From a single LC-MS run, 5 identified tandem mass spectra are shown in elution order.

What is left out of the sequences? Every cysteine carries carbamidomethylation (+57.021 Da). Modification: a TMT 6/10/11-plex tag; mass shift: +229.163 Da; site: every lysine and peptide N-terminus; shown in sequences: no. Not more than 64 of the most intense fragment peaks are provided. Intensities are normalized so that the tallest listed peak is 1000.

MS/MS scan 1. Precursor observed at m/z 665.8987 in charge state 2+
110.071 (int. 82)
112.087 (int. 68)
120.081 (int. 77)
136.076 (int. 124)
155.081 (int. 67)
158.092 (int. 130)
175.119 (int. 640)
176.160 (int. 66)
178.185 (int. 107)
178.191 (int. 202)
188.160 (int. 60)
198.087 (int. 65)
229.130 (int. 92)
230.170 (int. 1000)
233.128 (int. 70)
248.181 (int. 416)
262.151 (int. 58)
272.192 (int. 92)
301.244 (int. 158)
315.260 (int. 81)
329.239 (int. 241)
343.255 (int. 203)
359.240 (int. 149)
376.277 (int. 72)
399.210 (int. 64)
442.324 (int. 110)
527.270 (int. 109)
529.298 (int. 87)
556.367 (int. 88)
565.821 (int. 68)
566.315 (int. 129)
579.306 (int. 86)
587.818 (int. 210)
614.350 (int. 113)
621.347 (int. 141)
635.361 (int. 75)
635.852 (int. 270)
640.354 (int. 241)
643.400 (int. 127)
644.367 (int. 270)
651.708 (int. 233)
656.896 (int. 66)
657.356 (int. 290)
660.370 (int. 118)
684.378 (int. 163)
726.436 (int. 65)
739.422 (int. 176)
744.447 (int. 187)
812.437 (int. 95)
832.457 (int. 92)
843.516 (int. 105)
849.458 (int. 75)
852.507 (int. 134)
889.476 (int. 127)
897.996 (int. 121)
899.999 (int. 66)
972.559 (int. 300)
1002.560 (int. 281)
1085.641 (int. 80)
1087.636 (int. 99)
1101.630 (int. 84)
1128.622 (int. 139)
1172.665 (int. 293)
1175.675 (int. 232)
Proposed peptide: VLNSTVELAR [confident, 99%]
Monoisotopic mass: 1329.7819 Da; Neutral mass: 1329.783 Da
Fragment assignments:
110.071 (int. 82) ?
112.087 (int. 68) Imm-R-NH3
120.081 (int. 77) ?
136.076 (int. 124) ?
155.081 (int. 67) ?
158.092 (int. 130) y1-NH3
175.119 (int. 640) y1
176.160 (int. 66) ?
178.185 (int. 107) ?
178.191 (int. 202) ?
188.160 (int. 60) ?
198.087 (int. 65) ?
229.130 (int. 92) y2-NH3
230.170 (int. 1000) intact tag
233.128 (int. 70) ?
248.181 (int. 416) ?
262.151 (int. 58) ?
272.192 (int. 92) ?
301.244 (int. 158) a1
315.260 (int. 81) ?
329.239 (int. 241) b1
343.255 (int. 203) ?
359.240 (int. 149) y3
376.277 (int. 72) ?
399.210 (int. 64) ?
442.324 (int. 110) b2
527.270 (int. 109) ?
529.298 (int. 87) ?
556.367 (int. 88) b3
565.821 (int. 68) ?
566.315 (int. 129) ?
579.306 (int. 86) ?
587.818 (int. 210) ?
614.350 (int. 113) ?
621.347 (int. 141) ?
635.361 (int. 75) ?
635.852 (int. 270) ?
640.354 (int. 241) ?
643.400 (int. 127) b4
644.367 (int. 270) ?
651.708 (int. 233) ?
656.896 (int. 66) p-H2O(2+)
657.356 (int. 290) ?
660.370 (int. 118) ?
684.378 (int. 163) ?
726.436 (int. 65) b5-H2O
739.422 (int. 176) ?
744.447 (int. 187) b5
812.437 (int. 95) ?
832.457 (int. 92) ?
843.516 (int. 105) b6
849.458 (int. 75) ?
852.507 (int. 134) ?
889.476 (int. 127) y8
897.996 (int. 121) ?
899.999 (int. 66) ?
972.559 (int. 300) b7
1002.560 (int. 281) y9
1085.641 (int. 80) b8
1087.636 (int. 99) ?
1101.630 (int. 84) ?
1128.622 (int. 139) ?
1172.665 (int. 293) ?
1175.675 (int. 232) ?

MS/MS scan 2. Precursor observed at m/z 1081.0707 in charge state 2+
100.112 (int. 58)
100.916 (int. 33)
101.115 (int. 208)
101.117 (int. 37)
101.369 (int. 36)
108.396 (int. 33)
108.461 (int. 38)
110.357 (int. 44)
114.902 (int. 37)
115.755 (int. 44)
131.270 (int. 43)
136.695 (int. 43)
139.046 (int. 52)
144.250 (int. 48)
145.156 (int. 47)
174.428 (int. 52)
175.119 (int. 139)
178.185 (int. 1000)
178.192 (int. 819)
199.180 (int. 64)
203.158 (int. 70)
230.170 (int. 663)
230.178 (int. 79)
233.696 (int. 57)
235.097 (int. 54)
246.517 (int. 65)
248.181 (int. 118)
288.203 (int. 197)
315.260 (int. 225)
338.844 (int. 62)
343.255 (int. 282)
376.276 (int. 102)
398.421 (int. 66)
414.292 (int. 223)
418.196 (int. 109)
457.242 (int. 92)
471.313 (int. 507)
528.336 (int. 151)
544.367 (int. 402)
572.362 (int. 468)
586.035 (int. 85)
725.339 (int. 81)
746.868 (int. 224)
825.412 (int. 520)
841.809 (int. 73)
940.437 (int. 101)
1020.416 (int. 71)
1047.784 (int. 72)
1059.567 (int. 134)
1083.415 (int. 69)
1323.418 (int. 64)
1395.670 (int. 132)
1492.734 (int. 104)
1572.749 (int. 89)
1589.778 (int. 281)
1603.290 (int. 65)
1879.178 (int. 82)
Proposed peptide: LAGTPPPGTTVDSYTGEIR [confident, 99%]
Monoisotopic mass: 2160.1266 Da; Neutral mass: 2160.127 Da
Fragment assignments:
100.112 (int. 58) ?
100.916 (int. 33) ?
101.115 (int. 208) ?
101.117 (int. 37) ?
101.369 (int. 36) ?
108.396 (int. 33) ?
108.461 (int. 38) ?
110.357 (int. 44) ?
114.902 (int. 37) ?
115.755 (int. 44) ?
131.270 (int. 43) ?
136.695 (int. 43) ?
139.046 (int. 52) ?
144.250 (int. 48) ?
145.156 (int. 47) ?
174.428 (int. 52) ?
175.119 (int. 139) y1
178.185 (int. 1000) ?
178.192 (int. 819) ?
199.180 (int. 64) ?
203.158 (int. 70) ?
230.170 (int. 663) intact tag
230.178 (int. 79) ?
233.696 (int. 57) ?
235.097 (int. 54) ?
246.517 (int. 65) ?
248.181 (int. 118) ?
288.203 (int. 197) y2
315.260 (int. 225) a1
338.844 (int. 62) ?
343.255 (int. 282) b1
376.276 (int. 102) ?
398.421 (int. 66) ?
414.292 (int. 223) b2
418.196 (int. 109) ?
457.242 (int. 92) y4-NH3
471.313 (int. 507) b3
528.336 (int. 151) ?
544.367 (int. 402) a4
572.362 (int. 468) b4
586.035 (int. 85) ?
725.339 (int. 81) ?
746.868 (int. 224) y14(2+)
825.412 (int. 520) y7
841.809 (int. 73) ?
940.437 (int. 101) y8
1020.416 (int. 71) ?
1047.784 (int. 72) ?
1059.567 (int. 134) ?
1083.415 (int. 69) ?
1323.418 (int. 64) ?
1395.670 (int. 132) y13
1492.734 (int. 104) y14
1572.749 (int. 89) y15-NH3
1589.778 (int. 281) y15
1603.290 (int. 65) ?
1879.178 (int. 82) ?

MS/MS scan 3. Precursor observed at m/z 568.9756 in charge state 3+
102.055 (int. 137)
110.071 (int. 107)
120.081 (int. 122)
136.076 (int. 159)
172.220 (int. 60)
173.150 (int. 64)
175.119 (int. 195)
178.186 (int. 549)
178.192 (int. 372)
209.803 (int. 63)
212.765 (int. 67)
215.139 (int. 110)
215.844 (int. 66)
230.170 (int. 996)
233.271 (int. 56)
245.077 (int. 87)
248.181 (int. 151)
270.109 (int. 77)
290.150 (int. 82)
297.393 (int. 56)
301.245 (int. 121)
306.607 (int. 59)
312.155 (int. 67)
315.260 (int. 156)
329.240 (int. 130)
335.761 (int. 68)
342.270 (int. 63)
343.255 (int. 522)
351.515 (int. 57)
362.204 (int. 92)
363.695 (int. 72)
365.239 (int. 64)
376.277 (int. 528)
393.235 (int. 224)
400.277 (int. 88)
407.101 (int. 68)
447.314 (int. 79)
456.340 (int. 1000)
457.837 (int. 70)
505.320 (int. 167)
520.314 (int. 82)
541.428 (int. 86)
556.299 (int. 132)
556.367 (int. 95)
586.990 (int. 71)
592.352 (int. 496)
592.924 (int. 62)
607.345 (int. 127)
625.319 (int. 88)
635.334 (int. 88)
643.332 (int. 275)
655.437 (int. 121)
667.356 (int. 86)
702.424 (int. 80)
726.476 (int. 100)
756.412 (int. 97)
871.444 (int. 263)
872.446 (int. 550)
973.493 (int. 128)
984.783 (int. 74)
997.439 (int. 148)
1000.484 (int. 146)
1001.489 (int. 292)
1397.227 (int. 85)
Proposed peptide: YYSLDELSEK [confident, 99%]
Monoisotopic mass: 1703.9024 Da; Neutral mass: 1703.905 Da
Fragment assignments:
102.055 (int. 137) Imm-E
110.071 (int. 107) ?
120.081 (int. 122) ?
136.076 (int. 159) Imm-Y
172.220 (int. 60) ?
173.150 (int. 64) ?
175.119 (int. 195) ?
178.186 (int. 549) ?
178.192 (int. 372) ?
209.803 (int. 63) ?
212.765 (int. 67) ?
215.139 (int. 110) ?
215.844 (int. 66) ?
230.170 (int. 996) intact tag
233.271 (int. 56) ?
245.077 (int. 87) ?
248.181 (int. 151) ?
270.109 (int. 77) ?
290.150 (int. 82) ?
297.393 (int. 56) ?
301.245 (int. 121) ?
306.607 (int. 59) ?
312.155 (int. 67) ?
315.260 (int. 156) ?
329.240 (int. 130) ?
335.761 (int. 68) ?
342.270 (int. 63) ?
343.255 (int. 522) ?
351.515 (int. 57) ?
362.204 (int. 92) ?
363.695 (int. 72) ?
365.239 (int. 64) a1
376.277 (int. 528) y1
393.235 (int. 224) b1
400.277 (int. 88) ?
407.101 (int. 68) ?
447.314 (int. 79) ?
456.340 (int. 1000) ?
457.837 (int. 70) ?
505.320 (int. 167) y2
520.314 (int. 82) ?
541.428 (int. 86) ?
556.299 (int. 132) b2
556.367 (int. 95) ?
586.990 (int. 71) ?
592.352 (int. 496) y3
592.924 (int. 62) ?
607.345 (int. 127) ?
625.319 (int. 88) b3-H2O
635.334 (int. 88) ?
643.332 (int. 275) b3
655.437 (int. 121) ?
667.356 (int. 86) ?
702.424 (int. 80) ?
726.476 (int. 100) ?
756.412 (int. 97) b4
871.444 (int. 263) b5
872.446 (int. 550) ?
973.493 (int. 128) ?
984.783 (int. 74) ?
997.439 (int. 148) ?
1000.484 (int. 146) b6
1001.489 (int. 292) ?
1397.227 (int. 85) ?

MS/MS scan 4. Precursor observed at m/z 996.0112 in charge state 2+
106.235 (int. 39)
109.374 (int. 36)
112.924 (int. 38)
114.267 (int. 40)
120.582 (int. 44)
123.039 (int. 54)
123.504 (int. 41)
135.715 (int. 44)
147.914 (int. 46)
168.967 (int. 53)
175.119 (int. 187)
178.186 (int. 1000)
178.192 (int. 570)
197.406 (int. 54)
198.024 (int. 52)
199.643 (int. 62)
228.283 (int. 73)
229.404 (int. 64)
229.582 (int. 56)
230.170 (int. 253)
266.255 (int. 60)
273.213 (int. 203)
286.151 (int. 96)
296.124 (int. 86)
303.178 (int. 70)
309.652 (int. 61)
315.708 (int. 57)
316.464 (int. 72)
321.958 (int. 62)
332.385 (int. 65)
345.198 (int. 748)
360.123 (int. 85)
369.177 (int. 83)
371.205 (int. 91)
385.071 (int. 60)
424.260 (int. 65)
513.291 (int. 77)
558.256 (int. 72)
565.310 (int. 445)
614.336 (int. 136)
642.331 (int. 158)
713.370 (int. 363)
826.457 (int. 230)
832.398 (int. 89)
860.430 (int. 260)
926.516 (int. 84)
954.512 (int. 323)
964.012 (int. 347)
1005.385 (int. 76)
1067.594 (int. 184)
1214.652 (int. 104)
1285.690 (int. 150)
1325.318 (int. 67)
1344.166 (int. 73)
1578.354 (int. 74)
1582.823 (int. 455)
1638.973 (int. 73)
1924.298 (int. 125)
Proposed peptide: DPAEALQLPM[Oxidation]DYVQR [confident, 99%]
Monoisotopic mass: 1990.0033 Da; Neutral mass: 1990.008 Da
Fragment assignments:
106.235 (int. 39) ?
109.374 (int. 36) ?
112.924 (int. 38) ?
114.267 (int. 40) ?
120.582 (int. 44) ?
123.039 (int. 54) ?
123.504 (int. 41) ?
135.715 (int. 44) ?
147.914 (int. 46) ?
168.967 (int. 53) ?
175.119 (int. 187) y1
178.186 (int. 1000) ?
178.192 (int. 570) ?
197.406 (int. 54) ?
198.024 (int. 52) ?
199.643 (int. 62) ?
228.283 (int. 73) ?
229.404 (int. 64) ?
229.582 (int. 56) ?
230.170 (int. 253) intact tag
266.255 (int. 60) ?
273.213 (int. 203) ?
286.151 (int. 96) y2-NH3
296.124 (int. 86) ?
303.178 (int. 70) y2
309.652 (int. 61) ?
315.708 (int. 57) ?
316.464 (int. 72) ?
321.958 (int. 62) ?
332.385 (int. 65) ?
345.198 (int. 748) b1
360.123 (int. 85) internal PM[Oxidation]D
369.177 (int. 83) internal PAEA
371.205 (int. 91) ?
385.071 (int. 60) ?
424.260 (int. 65) ?
513.291 (int. 77) b3
558.256 (int. 72) ?
565.310 (int. 445) y4
614.336 (int. 136) a4
642.331 (int. 158) b4
713.370 (int. 363) b5
826.457 (int. 230) b6
832.398 (int. 89) ?
860.430 (int. 260) y7-CH4SO
926.516 (int. 84) a7
954.512 (int. 323) b7
964.012 (int. 347) p-CH4SO(2+)
1005.385 (int. 76) ?
1067.594 (int. 184) b8
1214.652 (int. 104) y10-CH4SO
1285.690 (int. 150) y11-CH4SO
1325.318 (int. 67) ?
1344.166 (int. 73) ?
1578.354 (int. 74) ?
1582.823 (int. 455) y14-CH4SO
1638.973 (int. 73) ?
1924.298 (int. 125) ?

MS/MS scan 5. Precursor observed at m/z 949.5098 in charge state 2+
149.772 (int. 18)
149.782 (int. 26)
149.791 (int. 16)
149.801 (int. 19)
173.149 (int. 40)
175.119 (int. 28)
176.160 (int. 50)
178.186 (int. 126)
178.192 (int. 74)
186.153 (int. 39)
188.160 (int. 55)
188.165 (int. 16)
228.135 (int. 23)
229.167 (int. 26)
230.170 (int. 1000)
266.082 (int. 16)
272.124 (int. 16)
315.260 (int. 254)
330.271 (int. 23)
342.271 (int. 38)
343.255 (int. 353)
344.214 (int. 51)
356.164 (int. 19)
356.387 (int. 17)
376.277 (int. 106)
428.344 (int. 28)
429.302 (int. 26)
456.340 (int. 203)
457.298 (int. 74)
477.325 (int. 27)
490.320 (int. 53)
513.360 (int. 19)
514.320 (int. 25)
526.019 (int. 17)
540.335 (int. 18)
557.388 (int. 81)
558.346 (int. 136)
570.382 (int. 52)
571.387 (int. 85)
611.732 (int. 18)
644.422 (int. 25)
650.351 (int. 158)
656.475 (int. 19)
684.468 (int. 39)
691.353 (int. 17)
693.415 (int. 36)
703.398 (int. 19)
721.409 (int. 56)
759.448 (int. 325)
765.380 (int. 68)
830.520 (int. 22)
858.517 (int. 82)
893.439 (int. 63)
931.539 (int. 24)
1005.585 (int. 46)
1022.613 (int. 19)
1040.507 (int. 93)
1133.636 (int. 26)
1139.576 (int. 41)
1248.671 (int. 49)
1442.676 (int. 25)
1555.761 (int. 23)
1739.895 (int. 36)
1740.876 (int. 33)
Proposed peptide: ILTSDVFQDCNK [confident, 99%]
Monoisotopic mass: 1897.0021 Da; Neutral mass: 1897.005 Da
Fragment assignments:
149.772 (int. 18) ?
149.782 (int. 26) ?
149.791 (int. 16) ?
149.801 (int. 19) ?
173.149 (int. 40) ?
175.119 (int. 28) ?
176.160 (int. 50) ?
178.186 (int. 126) ?
178.192 (int. 74) ?
186.153 (int. 39) ?
188.160 (int. 55) ?
188.165 (int. 16) ?
228.135 (int. 23) ?
229.167 (int. 26) ?
230.170 (int. 1000) intact tag
266.082 (int. 16) ?
272.124 (int. 16) ?
315.260 (int. 254) a1
330.271 (int. 23) ?
342.271 (int. 38) ?
343.255 (int. 353) b1
344.214 (int. 51) ?
356.164 (int. 19) ?
356.387 (int. 17) ?
376.277 (int. 106) y1
428.344 (int. 28) a2
429.302 (int. 26) ?
456.340 (int. 203) b2
457.298 (int. 74) ?
477.325 (int. 27) ?
490.320 (int. 53) y2
513.360 (int. 19) ?
514.320 (int. 25) ?
526.019 (int. 17) ?
540.335 (int. 18) ?
557.388 (int. 81) b3
558.346 (int. 136) ?
570.382 (int. 52) ?
571.387 (int. 85) ?
611.732 (int. 18) ?
644.422 (int. 25) b4
650.351 (int. 158) y3
656.475 (int. 19) ?
684.468 (int. 39) ?
691.353 (int. 17) ?
693.415 (int. 36) ?
703.398 (int. 19) ?
721.409 (int. 56) ?
759.448 (int. 325) b5
765.380 (int. 68) y4
830.520 (int. 22) a6
858.517 (int. 82) b6
893.439 (int. 63) y5
931.539 (int. 24) ?
1005.585 (int. 46) b7
1022.613 (int. 19) ?
1040.507 (int. 93) y6
1133.636 (int. 26) b8
1139.576 (int. 41) y7
1248.671 (int. 49) b9
1442.676 (int. 25) y10
1555.761 (int. 23) y11
1739.895 (int. 36) ?
1740.876 (int. 33) ?

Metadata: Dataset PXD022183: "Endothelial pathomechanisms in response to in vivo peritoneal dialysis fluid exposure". Sample organism: Homo sapiens. The study examines how exposure to conventional glucose-based peritoneal dialysis fluid changes the proteome of peritoneal vascular endothelium. Omental arterioles were micro-dissected from biopsies of children on peritoneal dialysis and of age-matched controls with normal renal function, then compared by TMT multiplexed proteomics; a parallel in vitro endothelial cell model tested dialysis fluid with and without alanyl-glutamine. For digestion, trypsin was used. Setup: Q Exactive, HCD.